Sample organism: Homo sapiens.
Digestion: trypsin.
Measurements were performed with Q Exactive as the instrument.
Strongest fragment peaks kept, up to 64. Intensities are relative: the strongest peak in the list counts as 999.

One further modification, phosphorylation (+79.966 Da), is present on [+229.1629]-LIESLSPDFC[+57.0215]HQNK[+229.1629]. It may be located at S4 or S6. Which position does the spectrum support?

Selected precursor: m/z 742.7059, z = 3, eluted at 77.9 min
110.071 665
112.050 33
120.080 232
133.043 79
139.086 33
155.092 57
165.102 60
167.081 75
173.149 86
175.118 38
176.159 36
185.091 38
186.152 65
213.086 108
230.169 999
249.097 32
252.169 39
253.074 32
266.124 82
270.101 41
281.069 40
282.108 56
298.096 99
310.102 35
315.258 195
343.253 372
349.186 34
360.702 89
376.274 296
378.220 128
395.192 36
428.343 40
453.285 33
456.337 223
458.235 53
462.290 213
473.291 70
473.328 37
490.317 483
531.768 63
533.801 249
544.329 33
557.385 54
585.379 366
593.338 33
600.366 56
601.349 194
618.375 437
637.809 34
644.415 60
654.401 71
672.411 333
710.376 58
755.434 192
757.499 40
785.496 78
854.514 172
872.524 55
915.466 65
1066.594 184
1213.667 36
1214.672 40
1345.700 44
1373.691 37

Judged by b4+ at 672.411 and b5+ at 785.496, the fit is to S6 and not to S4. The site is S6: [+229.1629]-LIESLS[+79.9663]PDFC[+57.0215]HQNK[+229.1629].

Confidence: confident, 99%
Fragment ions: 230.169 -> whole tag, 110.071 -> immonium H, 490.317 -> y2+, 618.375 -> y3+, 343.253 -> b1+, 585.379 -> b3+, 672.411 -> b4+, 376.274 -> y1+, 120.080 -> immonium F, 456.337 -> b2+, 315.258 -> a1+, 601.349 -> y3-NH3+, 755.434 -> y4+, 1066.594 -> b8-H3PO4+, 854.514 -> b6-H3PO4+, 378.220 -> y4++, 213.086 -> internal-PD, 298.096 -> internal-C[+57.0215]H, 266.124 -> internal-HQ, 133.043 -> immonium C(cam), 785.496 -> b5+, 654.401 -> b4-H2O+, 473.291 -> y2-NH3+, 915.466 -> y5+, 531.768 -> y6++, 644.415 -> a4+, 600.366 -> y3-H2O+, 557.385 -> a3+, 458.235 -> y5++, 270.101 -> internal-C[+57.0215]H-CO, 757.499 -> a5+, 1214.672 -> b9-H3PO4+ isotope, 428.343 -> a2+, 185.091 -> internal-PD-CO, 1373.691 -> b10-H3PO4+, 1213.667 -> b9-H3PO4+, 637.809 -> y8++